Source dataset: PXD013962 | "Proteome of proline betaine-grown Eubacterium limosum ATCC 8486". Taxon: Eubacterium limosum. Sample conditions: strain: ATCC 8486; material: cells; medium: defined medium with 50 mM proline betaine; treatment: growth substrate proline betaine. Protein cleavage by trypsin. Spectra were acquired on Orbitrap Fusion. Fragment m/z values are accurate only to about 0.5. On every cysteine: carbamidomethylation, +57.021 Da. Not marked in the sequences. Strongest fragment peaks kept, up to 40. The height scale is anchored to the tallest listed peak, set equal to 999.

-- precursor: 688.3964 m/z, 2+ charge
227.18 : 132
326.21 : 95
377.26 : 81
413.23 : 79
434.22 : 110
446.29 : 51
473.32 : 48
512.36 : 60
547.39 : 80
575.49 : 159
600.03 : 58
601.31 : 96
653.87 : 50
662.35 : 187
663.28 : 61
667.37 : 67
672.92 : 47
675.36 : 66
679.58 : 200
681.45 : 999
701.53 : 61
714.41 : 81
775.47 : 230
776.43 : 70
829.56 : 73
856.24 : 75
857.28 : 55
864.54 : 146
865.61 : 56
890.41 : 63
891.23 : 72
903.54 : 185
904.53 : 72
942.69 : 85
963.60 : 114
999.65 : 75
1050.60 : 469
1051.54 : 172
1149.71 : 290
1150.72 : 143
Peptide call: LLVFQLDLGTEK
Est. probability: 0.99
Modifications: none
Molecular formula: C64H106N14O19
Calculated monoisotopic mass: 1374.7759 Da
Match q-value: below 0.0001
Precursor neutral mass: 1374.778 Da
Order not shown by the fragments: T10-K12
Explained peaks:
227.18 b2
326.21 b3
377.26 y3
434.22 y4
473.32 b4
547.39 y5
575.49 y10^2
601.31 b5
662.35 y6
663.28 y6 13C
679.58 precursor-H2O^2
714.41 b6
775.47 y7
776.43 y7 13C
829.56 b7
903.54 y8
904.53 y8 13C
942.69 b8
999.65 b9
1050.60 y9
1051.54 y9 13C
1149.71 y10
1150.72 y10 13C